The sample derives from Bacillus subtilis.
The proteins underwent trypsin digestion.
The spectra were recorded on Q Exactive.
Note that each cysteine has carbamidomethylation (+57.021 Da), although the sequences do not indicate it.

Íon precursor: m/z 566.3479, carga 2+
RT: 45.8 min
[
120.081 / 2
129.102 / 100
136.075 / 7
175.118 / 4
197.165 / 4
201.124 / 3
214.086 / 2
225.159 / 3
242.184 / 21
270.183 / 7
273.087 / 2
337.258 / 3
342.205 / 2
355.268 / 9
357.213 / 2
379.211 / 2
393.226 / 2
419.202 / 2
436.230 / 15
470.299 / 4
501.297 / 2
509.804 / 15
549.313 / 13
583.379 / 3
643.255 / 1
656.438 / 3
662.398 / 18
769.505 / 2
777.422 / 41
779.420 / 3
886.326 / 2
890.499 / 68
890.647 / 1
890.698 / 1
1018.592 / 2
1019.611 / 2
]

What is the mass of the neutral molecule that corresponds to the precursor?
Evaluating 2 × (m/z − 1.00728) gives 1130.681 Da.

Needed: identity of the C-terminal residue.
Arginine, written R.

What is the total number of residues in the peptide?
It contains 10 residues.

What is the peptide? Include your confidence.
1) LKIDLIGGFR - almost certain

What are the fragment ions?
120.081  immonium F
175.118  y1
225.159  b2-17
242.184  b2
337.258  b3-18
355.268  b3
357.213  int(KID)
379.211  y3
419.202  y4-17
436.230  y4
470.299  b4
501.297  y9-17(2+)
509.804  y9(2+)
549.313  y5
583.379  b5
662.398  y6
777.422  y7
890.499  y8
1018.592  y9

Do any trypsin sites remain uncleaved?
1, namely after K2.